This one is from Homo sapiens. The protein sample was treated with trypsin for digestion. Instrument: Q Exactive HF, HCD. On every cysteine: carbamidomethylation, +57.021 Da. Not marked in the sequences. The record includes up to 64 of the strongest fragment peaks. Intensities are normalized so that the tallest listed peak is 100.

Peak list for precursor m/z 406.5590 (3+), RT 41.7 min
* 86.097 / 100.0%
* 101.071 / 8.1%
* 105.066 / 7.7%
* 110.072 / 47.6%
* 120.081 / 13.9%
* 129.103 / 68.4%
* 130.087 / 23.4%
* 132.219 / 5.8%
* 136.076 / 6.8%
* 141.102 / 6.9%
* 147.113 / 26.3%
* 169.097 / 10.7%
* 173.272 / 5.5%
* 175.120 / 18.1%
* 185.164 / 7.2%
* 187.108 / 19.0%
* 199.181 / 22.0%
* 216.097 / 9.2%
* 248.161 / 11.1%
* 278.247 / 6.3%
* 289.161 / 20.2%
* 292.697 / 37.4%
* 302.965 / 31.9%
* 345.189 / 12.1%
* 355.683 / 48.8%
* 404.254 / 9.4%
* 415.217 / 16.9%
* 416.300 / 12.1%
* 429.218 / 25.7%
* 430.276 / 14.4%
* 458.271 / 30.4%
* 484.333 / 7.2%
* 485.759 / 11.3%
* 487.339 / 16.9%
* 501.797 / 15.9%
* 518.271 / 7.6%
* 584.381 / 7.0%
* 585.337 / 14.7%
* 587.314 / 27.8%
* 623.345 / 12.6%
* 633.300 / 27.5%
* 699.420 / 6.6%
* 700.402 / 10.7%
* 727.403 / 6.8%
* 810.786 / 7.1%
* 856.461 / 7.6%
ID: RTSIHDFLTK [0.99]
Formula: C54H88N16O16
Theoretical neutral mass: 1216.6564 Da
Mass error: -1.0 ppm
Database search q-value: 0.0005
Protein match: Girdin (CCDC88A, Q3V6T2)
Measured neutral mass: 1216.655 Da
Order not fixed by the main ion series: R1-S3
Marked peaks: 147.113 is y1; 248.161 is y2; 623.345 is y5; 345.189 is b3; 458.271 is b4; 355.683 is b6^2; 429.218 is b7^2; 485.759 is b8^2; 129.103 is y1-H2O; 130.087 is y1-NH3; 856.461 is y7-NH3; 289.161 is b5-H2O^2; 430.276 is a4; 86.097 is imm. L/I; 110.072 is imm. H; 120.081 is imm. F